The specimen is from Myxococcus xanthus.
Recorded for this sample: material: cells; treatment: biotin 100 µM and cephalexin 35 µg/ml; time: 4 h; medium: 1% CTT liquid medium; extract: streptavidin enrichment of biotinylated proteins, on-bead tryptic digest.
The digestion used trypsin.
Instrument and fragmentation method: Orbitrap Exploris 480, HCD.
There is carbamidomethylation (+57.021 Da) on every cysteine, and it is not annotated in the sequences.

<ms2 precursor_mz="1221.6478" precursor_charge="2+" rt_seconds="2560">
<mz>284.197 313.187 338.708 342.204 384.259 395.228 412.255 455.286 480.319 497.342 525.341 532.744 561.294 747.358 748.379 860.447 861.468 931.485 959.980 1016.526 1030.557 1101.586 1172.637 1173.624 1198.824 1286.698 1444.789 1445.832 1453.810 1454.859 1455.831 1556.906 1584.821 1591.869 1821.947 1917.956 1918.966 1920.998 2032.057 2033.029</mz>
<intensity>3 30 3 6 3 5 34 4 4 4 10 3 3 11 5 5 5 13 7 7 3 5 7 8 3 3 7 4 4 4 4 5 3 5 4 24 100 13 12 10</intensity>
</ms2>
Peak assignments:
- 284.197: int(VAL)
- 313.187: b(3)+
- 384.259: a(4)+
- 395.228: b(4)-NH3+
- 412.255: b(4)+
- 497.342: a(5)+
- 525.341: b(5)+
- 561.294: y(5)+
- 747.358: y(7)+
- 860.447: y(8)+
- 931.485: y(9)+
- 1030.557: y(10)+
- 1101.586: y(11)+
- 1172.637: y(12)+
- 1917.956: y(19)+
Interpretation: ALQVLPDDFGTLAAVALGESEAVR (prob. 90%)
Modified residues: none
Chemical formula: C108H176N28O36
Monoisotopic mass: 2441.2802 Da
Explained intensity: 41%
Cleavages seen: 10 of 23
Measured neutral mass: 2441.281 Da
Order not shown by the fragments: A1-Q3, P6-L12, G18-E19, S20-R24